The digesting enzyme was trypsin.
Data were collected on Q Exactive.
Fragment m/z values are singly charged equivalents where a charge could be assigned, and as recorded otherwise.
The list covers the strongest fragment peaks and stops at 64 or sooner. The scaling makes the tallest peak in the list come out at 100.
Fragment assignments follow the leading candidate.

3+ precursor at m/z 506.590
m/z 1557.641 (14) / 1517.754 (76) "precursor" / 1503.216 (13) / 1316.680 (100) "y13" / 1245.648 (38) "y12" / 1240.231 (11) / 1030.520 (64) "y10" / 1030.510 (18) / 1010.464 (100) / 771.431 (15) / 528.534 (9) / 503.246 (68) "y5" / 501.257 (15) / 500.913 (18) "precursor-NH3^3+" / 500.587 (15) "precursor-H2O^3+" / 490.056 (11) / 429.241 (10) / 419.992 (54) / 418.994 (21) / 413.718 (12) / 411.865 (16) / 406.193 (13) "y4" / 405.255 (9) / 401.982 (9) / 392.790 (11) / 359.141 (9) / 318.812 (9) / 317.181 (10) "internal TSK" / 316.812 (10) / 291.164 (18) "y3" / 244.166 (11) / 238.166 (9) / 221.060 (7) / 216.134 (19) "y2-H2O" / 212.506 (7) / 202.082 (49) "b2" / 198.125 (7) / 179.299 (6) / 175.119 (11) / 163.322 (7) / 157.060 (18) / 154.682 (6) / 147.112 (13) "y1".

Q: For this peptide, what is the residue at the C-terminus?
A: K, lysine.

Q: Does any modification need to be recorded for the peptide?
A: Yes, as follows: deamidation on N12.

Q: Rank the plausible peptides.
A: SNASKPNTSKPN[+0.9840]GSK 99%

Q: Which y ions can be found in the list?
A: y1, y3, y4, y5, y10, y12 and y13.

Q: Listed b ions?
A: b2.